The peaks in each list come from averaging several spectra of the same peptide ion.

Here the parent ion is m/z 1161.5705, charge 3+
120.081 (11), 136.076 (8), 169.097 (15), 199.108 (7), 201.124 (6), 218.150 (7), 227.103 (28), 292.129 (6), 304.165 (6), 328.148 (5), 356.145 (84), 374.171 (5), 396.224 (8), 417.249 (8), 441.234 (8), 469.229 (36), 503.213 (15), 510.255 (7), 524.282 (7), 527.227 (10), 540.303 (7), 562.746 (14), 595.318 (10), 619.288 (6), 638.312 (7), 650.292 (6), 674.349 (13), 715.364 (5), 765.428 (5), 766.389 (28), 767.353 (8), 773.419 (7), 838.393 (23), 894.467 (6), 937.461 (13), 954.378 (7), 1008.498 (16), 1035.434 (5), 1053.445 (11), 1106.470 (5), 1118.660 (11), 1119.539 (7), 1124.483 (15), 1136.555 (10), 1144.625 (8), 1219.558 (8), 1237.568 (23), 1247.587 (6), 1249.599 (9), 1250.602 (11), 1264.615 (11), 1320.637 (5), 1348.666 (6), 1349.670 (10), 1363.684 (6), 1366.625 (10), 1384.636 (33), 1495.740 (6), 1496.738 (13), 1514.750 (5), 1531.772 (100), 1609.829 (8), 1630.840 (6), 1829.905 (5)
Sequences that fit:
1) M[Oxidation]TGGGFGGC[Carbamidomethyl]IVALFPEELVPAVQQAVAEQYEAK (confidence 0.99)
Mods: oxidation on M1 and carbamidomethylation on C9
Elemental formula: C155H240N38O49S2
Monoisotopic mass: 3481.6898 Da
Peaks accounted for: 120.081 -> Imm-F; 136.076 -> Imm-Y; 169.097 -> int. PA; 199.108 -> int. PE-CO; 201.124 -> y2-NH3; 218.150 -> y2; 227.103 -> int. PE; 292.129 -> int. QY; 356.145 -> int. PEE; 374.171 -> int. FPE; 396.224 -> int. PAVQ; 469.229 -> int. PEEL; 503.213 -> int. FPEE; 510.255 -> y4; 524.282 -> int. PAVQQ; 595.318 -> int. PAVQQA; 638.312 -> y5; 766.389 -> y14(2+); 767.353 -> y6; 838.393 -> y7; 937.461 -> y8; 954.378 -> b10; 1008.498 -> y9; 1035.434 -> b11-H2O; 1053.445 -> b11; 1106.470 -> b12-H2O; 1119.539 -> y10-NH3; 1124.483 -> b12; 1136.555 -> y10; 1219.558 -> b13-H2O; 1237.568 -> b13; 1247.587 -> y11-NH3; 1264.615 -> y11; 1320.637 -> b14-CH4SO; 1363.684 -> y12; 1366.625 -> b14-H2O; 1384.636 -> b14; 1514.750 -> y14-NH3; 1531.772 -> y14; 1630.840 -> y15

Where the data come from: Sampled organism(s): Escherichia coli. Peptides were fragmented with HCD.